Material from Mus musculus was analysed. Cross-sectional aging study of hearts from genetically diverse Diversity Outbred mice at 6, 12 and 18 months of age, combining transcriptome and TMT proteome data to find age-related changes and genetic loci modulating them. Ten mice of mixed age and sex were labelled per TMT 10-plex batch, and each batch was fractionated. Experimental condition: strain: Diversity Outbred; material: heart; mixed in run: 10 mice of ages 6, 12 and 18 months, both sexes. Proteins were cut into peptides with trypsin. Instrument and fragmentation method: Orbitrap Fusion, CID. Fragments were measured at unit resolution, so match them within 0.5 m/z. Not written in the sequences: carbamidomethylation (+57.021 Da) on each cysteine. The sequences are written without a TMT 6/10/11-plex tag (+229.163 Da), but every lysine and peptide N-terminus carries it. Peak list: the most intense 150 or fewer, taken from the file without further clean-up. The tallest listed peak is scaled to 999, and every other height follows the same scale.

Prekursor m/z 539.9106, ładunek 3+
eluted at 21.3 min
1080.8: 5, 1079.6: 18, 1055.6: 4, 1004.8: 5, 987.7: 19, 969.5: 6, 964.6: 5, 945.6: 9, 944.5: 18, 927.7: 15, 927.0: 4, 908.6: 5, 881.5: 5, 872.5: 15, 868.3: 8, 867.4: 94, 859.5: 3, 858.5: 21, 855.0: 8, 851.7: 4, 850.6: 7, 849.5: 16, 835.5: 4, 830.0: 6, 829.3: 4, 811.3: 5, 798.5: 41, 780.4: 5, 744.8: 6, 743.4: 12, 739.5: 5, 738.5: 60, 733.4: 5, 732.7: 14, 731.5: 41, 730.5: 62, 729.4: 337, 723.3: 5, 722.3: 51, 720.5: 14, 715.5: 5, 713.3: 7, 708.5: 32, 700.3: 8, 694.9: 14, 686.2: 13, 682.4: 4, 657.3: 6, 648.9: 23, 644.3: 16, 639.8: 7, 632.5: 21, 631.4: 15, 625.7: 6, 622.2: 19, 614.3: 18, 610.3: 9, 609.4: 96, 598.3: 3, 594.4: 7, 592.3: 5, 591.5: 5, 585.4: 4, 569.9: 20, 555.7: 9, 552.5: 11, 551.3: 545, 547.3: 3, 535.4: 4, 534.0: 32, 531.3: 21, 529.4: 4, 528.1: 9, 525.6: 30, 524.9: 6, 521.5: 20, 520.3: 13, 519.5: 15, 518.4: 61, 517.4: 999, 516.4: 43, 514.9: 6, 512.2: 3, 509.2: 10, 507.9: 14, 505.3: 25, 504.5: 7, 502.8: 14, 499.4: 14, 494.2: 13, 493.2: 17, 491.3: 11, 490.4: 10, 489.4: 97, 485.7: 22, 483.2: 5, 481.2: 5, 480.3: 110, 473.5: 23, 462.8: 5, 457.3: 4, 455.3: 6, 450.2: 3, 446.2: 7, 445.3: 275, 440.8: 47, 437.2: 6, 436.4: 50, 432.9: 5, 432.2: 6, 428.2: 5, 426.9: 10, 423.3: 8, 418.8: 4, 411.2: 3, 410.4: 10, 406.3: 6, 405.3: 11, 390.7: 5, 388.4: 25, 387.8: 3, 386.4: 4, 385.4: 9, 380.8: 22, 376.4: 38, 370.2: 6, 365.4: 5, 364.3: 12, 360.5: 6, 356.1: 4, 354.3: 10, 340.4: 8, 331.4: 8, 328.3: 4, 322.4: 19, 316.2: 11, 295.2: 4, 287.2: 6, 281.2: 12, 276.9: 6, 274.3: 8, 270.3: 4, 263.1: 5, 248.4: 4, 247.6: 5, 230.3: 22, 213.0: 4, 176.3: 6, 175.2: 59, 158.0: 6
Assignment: TGEPDEEEGTFR, carrying a sodium ion in place of a proton (+21.982 Da) at an undetermined site [90%]
Protein match: Phospholemman (Fxyd1, Q9Z239)
Taxon: Mus musculus
Annotated peaks:
175.2  y1+
380.8  y6++
388.4  b2+
436.4  y7-H2O++
445.3  y7++
480.3  y4+
481.2  y4+ M+1
489.4  a3+
517.4  b3+
518.4  b3+ M+1
534.0  precursor-H2O+++
551.3  y9++
648.9  b10++
722.3  b11++
729.4  b5+
730.5  b5+ M+1
858.5  b6+
859.5  b6+ M+1